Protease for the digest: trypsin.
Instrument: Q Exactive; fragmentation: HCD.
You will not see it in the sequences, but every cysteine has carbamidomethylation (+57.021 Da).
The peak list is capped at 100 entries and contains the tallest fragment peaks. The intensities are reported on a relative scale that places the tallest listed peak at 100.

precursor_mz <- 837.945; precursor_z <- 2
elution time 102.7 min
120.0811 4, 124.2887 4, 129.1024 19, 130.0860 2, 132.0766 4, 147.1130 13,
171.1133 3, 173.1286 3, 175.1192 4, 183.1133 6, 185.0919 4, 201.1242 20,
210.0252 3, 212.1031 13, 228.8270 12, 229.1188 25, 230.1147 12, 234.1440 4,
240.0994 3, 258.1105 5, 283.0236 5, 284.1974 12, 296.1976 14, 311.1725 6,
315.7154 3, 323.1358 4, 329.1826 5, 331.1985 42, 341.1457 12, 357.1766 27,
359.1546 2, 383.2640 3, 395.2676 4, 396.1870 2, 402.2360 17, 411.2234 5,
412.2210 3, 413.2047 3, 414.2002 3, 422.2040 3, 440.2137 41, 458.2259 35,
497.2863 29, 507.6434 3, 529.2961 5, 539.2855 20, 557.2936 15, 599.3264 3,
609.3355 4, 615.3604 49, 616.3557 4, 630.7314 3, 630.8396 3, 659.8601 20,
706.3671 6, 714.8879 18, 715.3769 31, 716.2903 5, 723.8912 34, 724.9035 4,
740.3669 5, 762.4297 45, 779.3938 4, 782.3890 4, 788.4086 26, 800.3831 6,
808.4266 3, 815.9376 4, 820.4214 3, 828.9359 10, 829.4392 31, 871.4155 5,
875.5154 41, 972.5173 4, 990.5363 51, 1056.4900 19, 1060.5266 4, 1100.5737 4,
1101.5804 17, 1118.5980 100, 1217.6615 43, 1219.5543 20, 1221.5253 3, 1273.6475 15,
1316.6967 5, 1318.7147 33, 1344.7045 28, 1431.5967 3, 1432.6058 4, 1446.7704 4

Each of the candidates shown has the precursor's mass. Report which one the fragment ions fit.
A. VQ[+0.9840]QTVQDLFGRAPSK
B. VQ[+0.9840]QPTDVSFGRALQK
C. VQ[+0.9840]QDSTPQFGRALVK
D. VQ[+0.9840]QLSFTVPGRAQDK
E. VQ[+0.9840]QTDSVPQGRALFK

A
Ion types: b and y; matched: 24 for A, 8 for B, 8 for C, 10 for D and 11 for E.

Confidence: firm
Fragment assignments:
- 147.1130: y1+
- 234.1440: y2+
- 331.1985: y3+
- 402.2360: y4+
- 615.3604: y6+
- 762.4297: y7+
- 875.5154: y8+
- 990.5363: y9+
- 1118.5980: y10+
- 1217.6615: y11+
- 609.3355: y11++
- 1318.7147: y12+
- 659.8601: y12++
- 1446.7704: y13+
- 723.8912: y13++
- 788.4086: y14++
- 229.1188: b2+
- 357.1766: b3+
- 458.2259: b4+
- 557.2936: b5+
- 800.3831: b7+
- 1060.5266: b9+
- 1273.6475: b11+
- 1344.7045: b12+
- 129.1024: y1-H2O+
- 130.0860: y1-NH3+
- 972.5173: y9-H2O+
- 1100.5737: y10-H2O+
- 1101.5804: y10-NH3+
- 714.8879: y13-H2O++
- 715.3769: y13-NH3++
- 440.2137: b4-H2O+
- 539.2855: b5-H2O+
- 201.1242: a2+
- 329.1826: a3+
- 529.2961: a5+
- 1316.6967: a12+
- 828.9359: precursor-H2O++
- 829.4392: precursor-NH3++
- 185.0919: int PS
- 212.1031: int QT-H2O
- 230.1147: int QT
- 258.1105: int Q[+0.9840]Q
- 341.1457: int Q[+0.9840]QT-H2O
- 359.1546: int Q[+0.9840]QT
- 120.0811: imm F